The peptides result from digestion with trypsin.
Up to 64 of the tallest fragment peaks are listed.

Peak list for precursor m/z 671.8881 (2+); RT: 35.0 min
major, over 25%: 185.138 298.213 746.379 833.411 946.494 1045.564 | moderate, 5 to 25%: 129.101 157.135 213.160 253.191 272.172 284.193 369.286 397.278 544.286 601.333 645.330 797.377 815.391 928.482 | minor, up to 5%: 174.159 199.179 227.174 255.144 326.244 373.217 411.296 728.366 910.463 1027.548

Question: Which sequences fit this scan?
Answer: ALIVLSTTGNTPR (0.99)

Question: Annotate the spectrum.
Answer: a2 (157.14) | internal LI-CO (199.18) | internal IV (213.16) | internal LI (227.17) | y2-NH3 (255.14) | y2 (272.17) | b3 (298.21) | internal LIV (326.24) | a4 (369.29) | y3 (373.22) | b4 (397.28) | y5 (544.29) | y6 (645.33) | y7-H2O (728.37) | y7 (746.38) | y8-H2O (815.39) | y8 (833.41) | y9-H2O (928.48) | y9 (946.49) | y10-H2O (1027.55) | y10 (1045.56)

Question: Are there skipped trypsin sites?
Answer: No.

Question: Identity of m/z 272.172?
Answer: m/z 272.172 corresponds to y2, i.e. the last 2 residues (PR), charge 1+.

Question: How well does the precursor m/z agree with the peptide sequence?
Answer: The m/z calculates to 671.8881, so the error is 0.0 ppm.